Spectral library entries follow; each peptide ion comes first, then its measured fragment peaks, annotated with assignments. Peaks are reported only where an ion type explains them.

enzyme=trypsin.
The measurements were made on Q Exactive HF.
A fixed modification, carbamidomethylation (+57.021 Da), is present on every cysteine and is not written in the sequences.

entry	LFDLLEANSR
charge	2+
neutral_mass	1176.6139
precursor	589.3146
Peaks
{84.05, 5}(imm E-H2O) {86.10, 100}(imm L/I) {102.06, 7}(imm E) {120.08, 69}(imm F) {175.12, 20}(y(1)) {201.12, 6}(internal-DL-CO)
{229.12, 5}(internal-DL) {233.17, 51}(a(2)) {261.16, 17}(b(2)) {376.19, 57}(b(3)) {447.23, 28}(y(4)) {576.28, 47}(y(5))
{689.36, 44}(y(6)) {802.44, 24}(b(7)) {917.47, 62}(y(8)) {1064.55, 6}(y(9))
Conf.: near certain, 99%

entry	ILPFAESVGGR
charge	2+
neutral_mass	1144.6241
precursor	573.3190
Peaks
{84.05, 7}(imm E-H2O) {86.10, 84}(imm L/I) {120.08, 11}(imm F) {175.12, 9}(y(1)) {199.18, 49}(a(2)) {217.13, 80}(internal-PF-CO)
{227.17, 11}(b(2)) {245.13, 32}(internal-PF) {316.16, 7}(internal-PFA) {460.23, 77}(y(9)²⁺) {475.26, 21}(y(5)) {604.30, 27}(y(6))
{675.34, 100}(y(7)) {822.41, 51}(y(8)) {919.46, 80}(y(9))
Conf.: near certain, 99%

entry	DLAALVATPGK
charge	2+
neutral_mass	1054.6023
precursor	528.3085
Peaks
{84.08, 5}(imm K-NH3) {86.10, 37}(imm L/I) {129.10, 9}(y(1)-H2O) {201.12, 100}(a(2)) {229.12, 55}(b(2)) {300.16, 36}(b(3))
{301.19, 72}(y(3)) {371.19, 19}(b(4)) {402.23, 8}(y(4)) {455.26, 7}(y(5)-H2O) {473.27, 18}(y(5)) {572.34, 21}(y(6))
{685.43, 18}(y(7)) {756.46, 16}(y(8)) {827.49, 17}(y(9))
Conf.: near certain, 99%

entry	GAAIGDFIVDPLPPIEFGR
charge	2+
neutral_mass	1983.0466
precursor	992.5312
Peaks
{175.12, 1}(y(1)) {200.10, 10}(b(3)) {232.14, 3}(y(2)) {233.17, 3}(internal-FI-CO) {261.16, 2}(internal-FI) {285.19, 4}(a(4))
{286.14, 1}(internal-IGD) {313.19, 4}(b(4)) {320.12, 5}(internal-GDF) {357.17, 1}(internal-AIGD) {376.19, 1}(internal-DFI) {379.21, 6}(y(3))
{433.21, 6}(internal-IGDF) {467.22, 4}(b(6)-H2O) {485.24, 3}(b(6)) {508.25, 3}(y(4)) {604.31, 3}(y(5)-NH3) {614.29, 5}(b(7)-H2O)
{632.30, 10}(b(7)) {718.39, 4}(y(6)) {727.37, 2}(b(8)-H2O) {745.39, 4}(b(8)) {798.42, 5}(y(7)-NH3) {815.44, 41}(y(7))
{844.45, 1}(b(9)) {928.53, 1}(y(8)) {1025.58, 100}(y(9)) {1122.59, 1}(y(10)-H2O) {1123.56, 1}(y(10)-NH3) {1140.61, 23}(y(10))
{1239.67, 27}(y(11)) {1352.76, 14}(y(12)) {1499.81, 6}(y(13)) {1614.85, 3}(y(14)) {1671.88, 10}(y(15))
Conf.: near certain, 99%